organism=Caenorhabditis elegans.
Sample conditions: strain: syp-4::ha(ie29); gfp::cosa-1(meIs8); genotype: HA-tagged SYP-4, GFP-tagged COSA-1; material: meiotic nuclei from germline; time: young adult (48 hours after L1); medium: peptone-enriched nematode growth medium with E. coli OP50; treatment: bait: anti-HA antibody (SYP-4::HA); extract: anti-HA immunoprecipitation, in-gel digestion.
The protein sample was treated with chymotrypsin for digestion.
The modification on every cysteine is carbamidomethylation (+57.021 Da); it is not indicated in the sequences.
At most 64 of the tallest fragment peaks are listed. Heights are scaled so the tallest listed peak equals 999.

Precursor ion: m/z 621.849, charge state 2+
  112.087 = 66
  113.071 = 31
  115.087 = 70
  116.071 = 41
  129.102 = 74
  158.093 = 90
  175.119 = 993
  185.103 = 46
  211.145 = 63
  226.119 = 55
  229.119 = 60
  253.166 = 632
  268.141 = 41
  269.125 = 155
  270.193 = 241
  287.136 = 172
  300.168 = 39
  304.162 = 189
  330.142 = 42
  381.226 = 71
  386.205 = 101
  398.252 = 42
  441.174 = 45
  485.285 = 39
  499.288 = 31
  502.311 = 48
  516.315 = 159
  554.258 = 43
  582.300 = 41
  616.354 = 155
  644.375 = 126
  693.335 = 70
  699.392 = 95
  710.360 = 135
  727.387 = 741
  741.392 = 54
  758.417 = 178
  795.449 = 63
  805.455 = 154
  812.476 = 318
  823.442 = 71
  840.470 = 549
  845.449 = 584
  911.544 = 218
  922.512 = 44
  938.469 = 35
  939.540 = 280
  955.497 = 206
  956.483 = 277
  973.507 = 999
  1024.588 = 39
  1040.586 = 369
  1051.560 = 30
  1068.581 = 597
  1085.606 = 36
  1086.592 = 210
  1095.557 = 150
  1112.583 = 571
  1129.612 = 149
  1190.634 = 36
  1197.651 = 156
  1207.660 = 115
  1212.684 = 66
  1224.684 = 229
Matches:
  LRQSNQLVER	0.99
PTMs: none | Formula: C51H91N19O17 | Calculated mass: 1241.6840 Da | Explained intensity: 81% | Backbone bonds with an ion: 9 of 9 | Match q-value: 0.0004 | From protein: Synaptonemal complex protein 4 (syp-4, Q9N5K3) | Protein positions: 24-33 | Order taken from the database: none
Fragment ions: y1 +R at 175.12 | y2 +E at 304.16 | y4 +LV at 516.32 | y5 +Q at 644.38 | y6 +N at 758.42 | y7 +S at 845.45 | y8 +Q at 973.51 | y9 +R at 1129.61 | b2 +LR at 270.19 | b3 +Q at 398.25 | b4 +S at 485.29 | b5++ +N at 300.17 | b6 +Q at 727.39 | b7 +L at 840.47 | b8 +V at 939.54 | b9 +E at 1068.58 | y1-NH3 at 158.09 | y2-NH3 at 287.14 | y3-NH3 at 386.21 | y4-NH3 at 499.29 | y6-NH3 at 741.39 | y8-H2O at 955.50 | y8-NH3 at 956.48 | y9-NH3 at 1112.58 | b2-NH3 at 253.17 | b3-NH3 at 381.23 | b5-NH3 at 582.30 | b6-NH3 at 710.36 | b7-NH3 at 823.44 | b8-NH3 at 922.51 | b9-NH3 at 1051.56 | a6 at 699.39 | a7 at 812.48 | a8 at 911.54 | a9 at 1040.59 | int VE at 229.12 | int QSN at 330.14 | R-NH3 immonium at 112.09